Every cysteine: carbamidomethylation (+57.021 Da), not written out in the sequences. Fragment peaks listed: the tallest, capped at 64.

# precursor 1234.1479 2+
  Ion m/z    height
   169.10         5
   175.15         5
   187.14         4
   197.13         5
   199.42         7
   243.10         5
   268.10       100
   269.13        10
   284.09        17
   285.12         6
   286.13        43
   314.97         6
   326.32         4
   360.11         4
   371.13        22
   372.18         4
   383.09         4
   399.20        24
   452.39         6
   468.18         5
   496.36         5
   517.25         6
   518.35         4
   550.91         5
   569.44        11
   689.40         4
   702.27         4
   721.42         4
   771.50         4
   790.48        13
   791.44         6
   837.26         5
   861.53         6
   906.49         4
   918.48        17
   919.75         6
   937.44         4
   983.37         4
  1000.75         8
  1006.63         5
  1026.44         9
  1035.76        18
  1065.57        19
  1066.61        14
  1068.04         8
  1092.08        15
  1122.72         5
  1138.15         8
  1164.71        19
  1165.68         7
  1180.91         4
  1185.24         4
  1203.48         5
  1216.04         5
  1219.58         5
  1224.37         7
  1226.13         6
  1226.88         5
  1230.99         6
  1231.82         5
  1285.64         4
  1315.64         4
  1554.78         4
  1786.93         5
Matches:
1) ATIIPVSPFDYVVFGATGDLTQR - 99%
Mods: none
Formula: C114H175N27O34
Monoisotopic mass: 2466.2795 Da
Precursor error: +0.7 ppm
Share of listed intensity explained: 54%
Cleavages seen: 12 of 22
Protein: Glucose-6-phosphate 1-dehydrogenase (zwf, A0AAX3WGV1)
Organism: Methylorubrum extorquens
Explained peaks: 175.15 [y1+], 268.10 [b3-H2O+], 286.13 [b3+], 371.13 [a4+], 399.20 [b4+], 496.36 [b5+], 517.25 [y4+], 689.40 [y6+], 771.50 [y14++], 790.48 [y7+], 791.44 [y7+ isotope], 861.53 [y8+], 918.48 [y9+], 1026.44 [y19-H2O++ or y19-NH3++], 1065.57 [y10+], 1066.61 [y10+ isotope], 1164.71 [y11+], 1165.68 [y11+ isotope], 1285.64 [b12-H2O+]

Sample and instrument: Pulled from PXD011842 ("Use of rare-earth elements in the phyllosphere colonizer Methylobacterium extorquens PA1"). Material from Methylorubrum extorquens PA1 was analysed. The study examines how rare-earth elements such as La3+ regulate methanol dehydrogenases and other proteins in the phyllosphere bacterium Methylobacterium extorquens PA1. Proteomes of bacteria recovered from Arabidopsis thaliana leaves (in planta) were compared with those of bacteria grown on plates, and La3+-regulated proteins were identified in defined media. Sample details: strain: PA1; material: bacterial cells. Proteolysis was carried out with trypsin. How were the spectra acquired? On Orbitrap Fusion, using HCD. Fragment m/z values are accurate only to about 0.5.